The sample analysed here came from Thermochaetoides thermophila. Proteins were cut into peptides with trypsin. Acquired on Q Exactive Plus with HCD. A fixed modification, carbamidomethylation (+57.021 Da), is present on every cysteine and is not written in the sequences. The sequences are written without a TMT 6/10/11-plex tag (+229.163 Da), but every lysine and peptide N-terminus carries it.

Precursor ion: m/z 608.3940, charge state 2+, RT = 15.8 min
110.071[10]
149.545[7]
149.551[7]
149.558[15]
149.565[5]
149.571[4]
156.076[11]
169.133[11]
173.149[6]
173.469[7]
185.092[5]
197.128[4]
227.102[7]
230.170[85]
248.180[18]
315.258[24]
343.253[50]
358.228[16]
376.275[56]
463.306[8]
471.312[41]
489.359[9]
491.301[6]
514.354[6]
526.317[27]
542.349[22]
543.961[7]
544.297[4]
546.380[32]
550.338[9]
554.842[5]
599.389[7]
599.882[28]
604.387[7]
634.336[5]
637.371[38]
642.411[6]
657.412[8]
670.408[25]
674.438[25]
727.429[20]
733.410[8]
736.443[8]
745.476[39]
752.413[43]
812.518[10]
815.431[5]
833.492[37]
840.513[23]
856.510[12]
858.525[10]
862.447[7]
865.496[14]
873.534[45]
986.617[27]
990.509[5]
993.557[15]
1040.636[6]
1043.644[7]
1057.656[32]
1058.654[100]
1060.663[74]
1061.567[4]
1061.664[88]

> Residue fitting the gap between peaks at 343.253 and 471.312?
For a gap of 128.059, the match is glutamine (Q), with residue mass 128.059.

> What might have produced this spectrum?
LQAQGIK
Match probability: 0.99

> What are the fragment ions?
230.17 cleaved tag | 315.26 a1 | 343.25 b1 | 376.28 y1 | 471.31 b2 | 489.36 y2 | 514.35 a3 | 542.35 b3 | 546.38 y3 | 599.39 prec-H2O^2 | 599.88 prec-NH3^2 | 642.41 a4 | 657.41 y4-NH3 | 670.41 b4 | 674.44 y4 | 727.43 b5 | 745.48 y5 | 812.52 a6 | 840.51 b6 | 856.51 y6-NH3 | 873.53 y6

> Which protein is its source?
Alpha-acetolactate decarboxylase (CTHT_0019020, G0S2Z2, Chaetomium thermophilum), residues 228 to 234.